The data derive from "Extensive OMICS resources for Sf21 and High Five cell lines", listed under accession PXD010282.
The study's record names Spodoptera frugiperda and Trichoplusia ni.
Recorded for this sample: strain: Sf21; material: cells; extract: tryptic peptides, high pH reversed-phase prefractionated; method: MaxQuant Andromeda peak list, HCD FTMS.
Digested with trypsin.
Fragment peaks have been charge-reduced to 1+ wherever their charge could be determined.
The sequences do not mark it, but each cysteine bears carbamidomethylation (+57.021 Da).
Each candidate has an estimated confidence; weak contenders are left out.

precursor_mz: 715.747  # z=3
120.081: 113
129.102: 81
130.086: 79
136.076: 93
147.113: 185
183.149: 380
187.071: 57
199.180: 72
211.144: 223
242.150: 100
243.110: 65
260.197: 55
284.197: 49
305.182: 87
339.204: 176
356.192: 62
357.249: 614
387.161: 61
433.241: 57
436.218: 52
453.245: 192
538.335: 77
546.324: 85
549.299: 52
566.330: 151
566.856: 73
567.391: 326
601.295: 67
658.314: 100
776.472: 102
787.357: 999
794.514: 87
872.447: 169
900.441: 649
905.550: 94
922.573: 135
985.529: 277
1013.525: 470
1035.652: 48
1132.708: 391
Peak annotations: 147.113 y1 +K, 260.197 y2 +L, 357.249 y3 +P, 567.391 y5 +PI, 284.197 y5++, 794.514 y7 +NI, 922.573 y8 +Q, 1035.652 y9 +I, 1132.708 y10 +P, 566.856 y10++, 387.161 b3 +RDD, 601.295 b5 +LT, 658.314 b6 +G, 787.357 b7 +E, 900.441 b8 +I, 1013.525 b9 +L, 129.102 y1-H2O, 130.086 y1-NH3, 905.550 y8-NH3, 872.447 a8, 985.529 a9, 183.149 internal LP-CO, 187.071 internal GE, 211.144 internal LP, 242.150 internal IQ, 243.110 internal QN, 339.204 internal PIQ, 356.192 internal IQN, 453.245 internal PIQN, 566.330 internal PIQNI
Sequence: RDDLTGEILPIQNIPIPLK - 0.99
Modified residues: none
Formula: C97H165N25O29
Calculated mass: 2144.2205 Da
Intensity explained: 89%
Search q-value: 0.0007